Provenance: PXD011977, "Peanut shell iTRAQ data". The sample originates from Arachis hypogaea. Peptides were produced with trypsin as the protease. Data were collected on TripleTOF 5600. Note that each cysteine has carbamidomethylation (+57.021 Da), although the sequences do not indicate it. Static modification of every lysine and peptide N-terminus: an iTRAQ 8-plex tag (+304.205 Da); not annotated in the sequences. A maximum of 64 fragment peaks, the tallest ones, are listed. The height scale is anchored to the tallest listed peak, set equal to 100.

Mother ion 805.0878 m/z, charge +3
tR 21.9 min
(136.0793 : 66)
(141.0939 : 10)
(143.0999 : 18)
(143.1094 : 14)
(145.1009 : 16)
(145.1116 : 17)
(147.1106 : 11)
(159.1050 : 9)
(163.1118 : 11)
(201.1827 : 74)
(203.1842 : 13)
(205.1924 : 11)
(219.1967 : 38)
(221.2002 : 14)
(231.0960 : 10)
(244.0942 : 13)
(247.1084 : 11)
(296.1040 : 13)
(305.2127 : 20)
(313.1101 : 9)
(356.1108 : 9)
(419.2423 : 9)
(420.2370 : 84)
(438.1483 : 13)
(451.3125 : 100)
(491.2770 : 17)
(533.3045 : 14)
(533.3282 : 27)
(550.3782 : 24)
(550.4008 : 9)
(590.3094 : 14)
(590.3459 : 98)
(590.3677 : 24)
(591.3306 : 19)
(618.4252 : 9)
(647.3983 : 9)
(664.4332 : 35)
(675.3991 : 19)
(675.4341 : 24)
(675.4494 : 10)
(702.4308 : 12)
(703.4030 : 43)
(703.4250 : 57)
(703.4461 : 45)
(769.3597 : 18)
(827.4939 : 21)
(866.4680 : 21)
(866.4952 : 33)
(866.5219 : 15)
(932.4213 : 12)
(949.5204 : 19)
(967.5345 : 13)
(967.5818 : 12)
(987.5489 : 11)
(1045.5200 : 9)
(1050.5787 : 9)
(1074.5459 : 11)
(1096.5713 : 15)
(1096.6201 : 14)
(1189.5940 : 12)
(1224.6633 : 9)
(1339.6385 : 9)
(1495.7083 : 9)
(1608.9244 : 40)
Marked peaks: y1 +K 451.3125; y2 +V 550.3782; y3 +N 664.4332; y4 +Y 827.4939; y6 +SC 1074.5459; y7 +D 1189.5940; b1 +D 420.2370; b2 +L 533.3282; b3 +G 590.3459; b4 +I 703.4250; b5 +Y 866.4952; b6 +T 967.5345; b7 +E 1096.5713; b8 +Q 1224.6633; y3-17 647.3983; b6-18 949.5204; a4 675.4341; tag ion 305.2127
Hits:
#1 DLGIYTEQDSCYNVK, 0.99
Share of listed intensity explained: 43%; Backbone bonds with an ion: 13 of 14; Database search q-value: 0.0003; Organism: Arachis hypogaea; Observed mass: 2412.242 Da; Order taken from the database: S10-C11